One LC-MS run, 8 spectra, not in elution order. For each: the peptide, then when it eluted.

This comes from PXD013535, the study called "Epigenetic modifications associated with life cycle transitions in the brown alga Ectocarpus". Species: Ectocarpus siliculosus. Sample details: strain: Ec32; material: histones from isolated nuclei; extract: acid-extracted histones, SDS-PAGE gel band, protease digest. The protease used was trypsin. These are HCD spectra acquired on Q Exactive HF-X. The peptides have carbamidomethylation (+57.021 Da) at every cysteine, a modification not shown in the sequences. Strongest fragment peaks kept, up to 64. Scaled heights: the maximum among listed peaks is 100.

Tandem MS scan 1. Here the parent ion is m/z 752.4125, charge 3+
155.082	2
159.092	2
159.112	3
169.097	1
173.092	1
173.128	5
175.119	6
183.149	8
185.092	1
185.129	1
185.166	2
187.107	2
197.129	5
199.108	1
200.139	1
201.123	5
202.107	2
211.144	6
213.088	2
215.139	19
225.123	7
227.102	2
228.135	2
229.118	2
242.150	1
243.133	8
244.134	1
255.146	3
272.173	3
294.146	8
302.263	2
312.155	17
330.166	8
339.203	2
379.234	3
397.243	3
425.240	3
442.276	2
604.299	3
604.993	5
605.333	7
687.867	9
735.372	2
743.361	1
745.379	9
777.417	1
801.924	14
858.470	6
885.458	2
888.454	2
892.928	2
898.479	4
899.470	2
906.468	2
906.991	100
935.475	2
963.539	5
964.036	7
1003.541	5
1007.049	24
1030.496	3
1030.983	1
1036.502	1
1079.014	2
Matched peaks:
y1	175.12
y2	272.17
y8	1003.54
y11++	687.87
y12++	745.38
y13++	801.92
y14++	858.47
y15++	906.99
y16++	963.54
y17++	1007.05
b2	243.13
b3	330.17
y2-NH3	255.15
y15-NH3++	898.48
b2-H2O	225.12
b3-H2O	312.16
b4-H2O	425.24
a2	215.14
internal-TA-H2O	155.08
internal-TA	173.09
internal-LS-CO	173.13
internal-LP-CO	183.15
internal-PT	199.11
internal-LS	201.12
internal-LP	211.14
internal-ID	229.12
imm(W)	159.09
y16++ 13C	964.04
Peptide matches:
1) ELSLPIIDNTRPTAYWLPR [99%]
Eluted at 85.9 min

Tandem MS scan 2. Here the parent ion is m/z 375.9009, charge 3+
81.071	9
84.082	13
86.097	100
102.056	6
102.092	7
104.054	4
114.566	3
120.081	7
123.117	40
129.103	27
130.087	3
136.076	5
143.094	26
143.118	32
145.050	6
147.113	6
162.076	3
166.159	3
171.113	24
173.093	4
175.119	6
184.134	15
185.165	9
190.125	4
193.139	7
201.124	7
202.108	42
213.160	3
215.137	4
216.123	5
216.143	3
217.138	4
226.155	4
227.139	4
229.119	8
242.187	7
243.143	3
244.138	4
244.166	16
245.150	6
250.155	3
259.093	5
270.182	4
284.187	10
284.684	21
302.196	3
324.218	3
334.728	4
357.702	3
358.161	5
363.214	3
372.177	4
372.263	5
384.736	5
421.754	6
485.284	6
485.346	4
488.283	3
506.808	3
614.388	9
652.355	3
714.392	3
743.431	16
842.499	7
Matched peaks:
y1	147.11
y2	244.17
y3	372.26
y4	485.35
y5	614.39
y6	743.43
y7	842.50
y7++	421.75
y9++	506.81
b2	171.11
y1-H2O	129.10
y1-NH3	130.09
y2-H2O	226.16
y2-NH3	227.14
y6-H2O++	363.21
a2	143.12
internal-GLV	270.18
internal-VEE	358.16
internal-EEL	372.18
imm(K-NH3)	84.08
imm(L/I)	86.10
imm(E)	102.06
Peptide matches:
1) IGLVEELKPK [99%]
Eluted at 47.4 min

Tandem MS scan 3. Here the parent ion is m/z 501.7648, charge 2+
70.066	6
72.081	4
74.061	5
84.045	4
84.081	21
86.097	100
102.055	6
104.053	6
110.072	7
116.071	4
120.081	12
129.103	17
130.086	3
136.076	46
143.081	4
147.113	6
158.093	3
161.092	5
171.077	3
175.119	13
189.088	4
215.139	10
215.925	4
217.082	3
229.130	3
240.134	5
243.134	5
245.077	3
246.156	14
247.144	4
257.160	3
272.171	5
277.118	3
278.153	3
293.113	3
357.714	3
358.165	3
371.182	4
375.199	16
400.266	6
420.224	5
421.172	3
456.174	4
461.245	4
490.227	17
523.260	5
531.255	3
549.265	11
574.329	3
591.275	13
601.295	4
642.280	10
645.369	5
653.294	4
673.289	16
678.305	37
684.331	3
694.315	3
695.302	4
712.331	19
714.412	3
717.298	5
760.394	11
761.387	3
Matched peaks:
y1	175.12
y4	461.25
y5	574.33
y6	645.37
y7	760.39
b2	243.13
b3	358.17
y1-NH3	158.09
a2	215.14
imm(T)	74.06
imm(E-H2O)	84.05
imm(L/I)	86.10
imm(E)	102.06
Peptide matches:
1) LEDAINATR [95%]
Likely co-fragmented peptide: KQYEYISTDEAR, 3+, precursor 501.58. Ions: y2 246.16, b2 257.16, y3 375.20, b3 420.22, y4 490.23, b4 549.27, y5 591.28, y6 678.31, b5 712.33
Eluted at 32.0 min

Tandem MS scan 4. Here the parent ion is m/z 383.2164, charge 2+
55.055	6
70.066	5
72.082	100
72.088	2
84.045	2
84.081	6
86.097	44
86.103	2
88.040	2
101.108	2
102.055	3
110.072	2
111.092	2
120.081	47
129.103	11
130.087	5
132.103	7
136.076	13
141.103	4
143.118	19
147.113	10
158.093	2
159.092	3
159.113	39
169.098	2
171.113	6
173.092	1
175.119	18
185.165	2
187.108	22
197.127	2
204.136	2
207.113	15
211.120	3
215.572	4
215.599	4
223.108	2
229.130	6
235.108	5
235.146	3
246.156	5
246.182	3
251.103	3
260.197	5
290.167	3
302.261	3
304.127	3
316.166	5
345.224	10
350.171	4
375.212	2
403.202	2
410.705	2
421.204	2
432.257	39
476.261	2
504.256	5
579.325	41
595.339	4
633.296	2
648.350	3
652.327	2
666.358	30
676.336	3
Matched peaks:
y1	175.12
y2	246.16
y3	345.22
y4	432.26
y5	579.33
y5++	290.17
y6	666.36
b2	187.11
b4	421.20
y1-NH3	158.09
y2-NH3	229.13
y6-H2O	648.35
b2-H2O	169.10
b3-H2O	316.17
b4-H2O	403.20
a2	159.11
internal-VA-CO	143.12
internal-VA	171.11
internal-SF-CO	207.11
internal-SF	235.11
imm(V)	72.08
imm(F)	120.08
Peptide matches:
1) VSFSVAR [99%]
Eluted at 37.3 min

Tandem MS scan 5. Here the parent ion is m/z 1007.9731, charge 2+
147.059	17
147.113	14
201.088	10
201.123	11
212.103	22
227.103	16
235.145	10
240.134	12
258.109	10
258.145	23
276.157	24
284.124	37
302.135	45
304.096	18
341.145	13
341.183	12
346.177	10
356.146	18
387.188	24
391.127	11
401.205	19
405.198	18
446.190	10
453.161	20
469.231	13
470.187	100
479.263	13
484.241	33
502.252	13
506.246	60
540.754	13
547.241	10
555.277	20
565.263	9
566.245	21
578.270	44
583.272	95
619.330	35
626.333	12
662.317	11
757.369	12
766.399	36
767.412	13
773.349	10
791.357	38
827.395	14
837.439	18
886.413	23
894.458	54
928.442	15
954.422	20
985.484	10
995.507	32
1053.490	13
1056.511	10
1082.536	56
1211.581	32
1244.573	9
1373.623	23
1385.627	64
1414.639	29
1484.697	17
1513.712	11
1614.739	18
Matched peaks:
y1	147.11
y4	479.26
y5	626.33
y6	757.37
y7	886.41
y8	985.48
y9	1056.51
y12	1414.64
y13	1513.71
y14	1614.74
b3	302.14
b4	401.21
b5	502.25
b2-H2O	227.10
b3-H2O	284.12
b5-H2O	484.24
internal-TGV-H2O	240.13
internal-TGV	258.15
Peptide matches:
1) [Acetyl]-TTGVTVNDEAVEMFNAFK [99%]
Eluted at 104.3 min

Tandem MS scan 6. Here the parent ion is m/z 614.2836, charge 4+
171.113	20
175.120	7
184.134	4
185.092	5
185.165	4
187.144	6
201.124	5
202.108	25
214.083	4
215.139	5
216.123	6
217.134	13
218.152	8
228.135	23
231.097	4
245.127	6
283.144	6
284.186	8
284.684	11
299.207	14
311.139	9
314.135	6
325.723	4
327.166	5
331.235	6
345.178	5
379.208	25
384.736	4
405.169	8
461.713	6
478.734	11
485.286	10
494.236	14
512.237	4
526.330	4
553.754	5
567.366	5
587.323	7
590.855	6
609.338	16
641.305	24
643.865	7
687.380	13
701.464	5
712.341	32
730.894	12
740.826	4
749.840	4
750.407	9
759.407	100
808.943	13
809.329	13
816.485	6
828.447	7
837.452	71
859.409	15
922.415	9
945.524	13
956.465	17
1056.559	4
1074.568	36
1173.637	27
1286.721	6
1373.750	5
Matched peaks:
y1	175.12
y3	379.21
y4	494.24
y5	641.31
y6	712.34
y7	859.41
y8	956.47
y8++	478.73
b4++	231.10
b7	809.33
b7++	405.17
b8	922.42
b8++	461.71
b9++	512.24
b3-H2O	314.14
b10-H2O++	553.75
b14-H2O++	740.83
Peptide matches:
1) GHHEYGQITTETGSPFAFDGFR [99%]
Eluted at 62.2 min

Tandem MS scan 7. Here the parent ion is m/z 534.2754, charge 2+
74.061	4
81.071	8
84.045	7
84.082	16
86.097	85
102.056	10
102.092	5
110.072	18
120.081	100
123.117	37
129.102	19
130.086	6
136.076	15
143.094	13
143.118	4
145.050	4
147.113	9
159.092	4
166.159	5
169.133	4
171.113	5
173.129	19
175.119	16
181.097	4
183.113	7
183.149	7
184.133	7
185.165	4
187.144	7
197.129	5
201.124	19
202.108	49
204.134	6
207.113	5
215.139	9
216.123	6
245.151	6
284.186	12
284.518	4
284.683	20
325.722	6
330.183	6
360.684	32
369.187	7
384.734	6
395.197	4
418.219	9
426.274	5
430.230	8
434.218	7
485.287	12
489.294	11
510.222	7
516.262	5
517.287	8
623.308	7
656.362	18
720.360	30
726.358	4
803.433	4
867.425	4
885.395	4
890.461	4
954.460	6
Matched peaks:
y1	147.11
y3	395.20
y4	510.22
y5	623.31
y6	720.36
y6++	360.68
y7	867.43
y7++	434.22
y8	954.46
b2	201.12
y1-H2O	129.10
y1-NH3	130.09
y6-CH4SO	656.36
y7-CH4SO	803.43
y8-CH4SO	890.46
b2-H2O	183.11
b3-H2O	330.18
a2	173.13
imm(T)	74.06
imm(K-NH3)	84.08
imm(L/I)	86.10
imm(F)	120.08
Peptide matches:
1) ISFPLDM[Oxidation]TK [99%]
Eluted at 56.8 min

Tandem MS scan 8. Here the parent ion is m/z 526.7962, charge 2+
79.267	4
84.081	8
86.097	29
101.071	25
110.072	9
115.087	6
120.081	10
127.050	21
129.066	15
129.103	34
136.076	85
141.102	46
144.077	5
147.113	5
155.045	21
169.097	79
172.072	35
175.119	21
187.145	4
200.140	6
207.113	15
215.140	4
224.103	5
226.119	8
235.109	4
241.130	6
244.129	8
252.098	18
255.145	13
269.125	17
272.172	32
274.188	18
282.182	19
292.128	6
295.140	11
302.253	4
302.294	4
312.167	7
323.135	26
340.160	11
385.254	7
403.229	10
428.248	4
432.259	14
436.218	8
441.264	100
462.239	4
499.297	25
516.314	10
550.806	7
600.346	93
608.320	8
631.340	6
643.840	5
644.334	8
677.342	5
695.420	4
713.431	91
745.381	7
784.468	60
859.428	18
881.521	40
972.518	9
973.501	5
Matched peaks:
y1	175.12
y2	272.17
y3	385.25
y4	499.30
y5	600.35
y6	713.43
y7	784.47
y8	881.52
y8++	441.26
b2	172.07
b3	269.13
b4	340.16
y2-NH3	255.15
y6-H2O	695.42
y8-H2O++	432.26
b2-NH3	155.05
b3-NH3	252.10
b4-NH3	323.14
b5-NH3	436.22
a2	144.08
a3	241.13
a4	312.17
internal-PA-CO	141.10
internal-PA	169.10
internal-LT-CO	187.15
internal-LT	215.14
internal-PAL	282.18
imm(L/I)	86.10
Peptide matches:
1) GNPALTNLPR [99%]
Likely co-fragmented peptide: GAYADKLNNDLEVR, 3+, precursor 526.60. Ions: b2 129.07, y2 274.19, b3 292.13, y3 403.23, y4 516.31, y5 631.34, y6 745.38, y7 859.43
Eluted at 43.0 min